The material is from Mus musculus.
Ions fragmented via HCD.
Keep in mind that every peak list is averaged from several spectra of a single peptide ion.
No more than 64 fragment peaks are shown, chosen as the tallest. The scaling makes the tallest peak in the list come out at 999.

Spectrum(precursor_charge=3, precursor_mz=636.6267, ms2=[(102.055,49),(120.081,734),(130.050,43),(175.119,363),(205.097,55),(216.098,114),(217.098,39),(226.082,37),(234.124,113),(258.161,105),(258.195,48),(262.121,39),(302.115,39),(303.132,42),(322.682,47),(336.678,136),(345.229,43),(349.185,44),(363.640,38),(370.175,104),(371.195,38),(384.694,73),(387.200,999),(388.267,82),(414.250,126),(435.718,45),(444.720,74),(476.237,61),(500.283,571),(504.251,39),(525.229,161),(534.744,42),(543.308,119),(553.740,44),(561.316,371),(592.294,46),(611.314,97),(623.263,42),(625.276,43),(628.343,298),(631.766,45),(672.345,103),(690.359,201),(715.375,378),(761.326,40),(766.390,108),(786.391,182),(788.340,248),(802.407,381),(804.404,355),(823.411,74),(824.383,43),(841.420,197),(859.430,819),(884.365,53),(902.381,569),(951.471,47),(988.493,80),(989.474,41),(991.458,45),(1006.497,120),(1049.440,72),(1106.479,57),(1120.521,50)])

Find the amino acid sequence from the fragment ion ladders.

Charge 3+ and m/z 636.6267 put the neutral mass of the precursor at 1906.858 Da.

Start at 19.018 (water plus a proton) and follow the y series from the C-terminus:
y1 175.119: +156.101 = R
y3 387.200: +212.081 = a gap that fits D + P (order open)
y4 500.283: +113.083 = L/I
y5 628.343: +128.060 = Q
y6 715.375: +87.032 = S
y7 802.407: +87.032 = S
y8 859.430: +57.023 = G
y9 1006.497: +147.067 = F
Last y ion to whole peptide (MH+): 901.37 = residues not identified by this step

From the N-terminus, the b series, with one proton (1.007) as its origin:
b1 258.195: +257.188 = L/I with the terminal +144.10
b2 345.229: +87.034 = S
b(n) 788.340: +443.111 = residues not identified by this step
b(n) 902.381: +114.041 = N
b(n) 1049.440: +147.059 = F
b(n) 1106.479: +57.039 = G

Together the steps give (itraq4)-LS[443.111]NFGSSQL[212.081]R, with each open stretch written as its mass. Leu and Ile weigh the same, so both are written L.

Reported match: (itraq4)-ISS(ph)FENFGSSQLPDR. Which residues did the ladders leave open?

The gap of 443.111 is S(ph)FE, calculated 443.109.
The gap of 212.081 is PD, calculated 212.080.
Total: 1906.858 Da calculated, 1906.858 Da from the precursor.

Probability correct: 0.95
Peak assignments: 387.200 is y3+ | 859.430 is y8+ | 120.081 is imm(F) | 500.283 is y4+ | 902.381 is b6+ | 802.407 is y7+ | 715.375 is y6+ | 561.316 is b4-H3PO4+ | 175.119 is y1+ | 804.404 is b6-H3PO4+ | 628.343 is y5+ | 788.340 is b5+ | 690.359 is b5-H3PO4+ | 841.420 is y8-H2O+ | 414.250 is b3-H3PO4+ | 1006.497 is y9+ | 216.098 is int(SQ) | 234.124 is int(NF-CO) | 370.175 is y3-NH3+ | 611.314 is y5-NH3+ | 988.493 is y9-H2O+ | 1049.440 is b7+ | 1106.479 is b8+ | 205.097 is int(FG) | 884.365 is b6-H2O+ | 102.055 is imm(E) | 258.195 is b1+ | 951.471 is b7-H3PO4+ | 349.185 is y6-H2O++ | 345.229 is b2+ | 303.132 is int(SSQ) | 989.474 is y9-NH3+ | 262.121 is int(NF) | 217.098 is int(SQ) isotope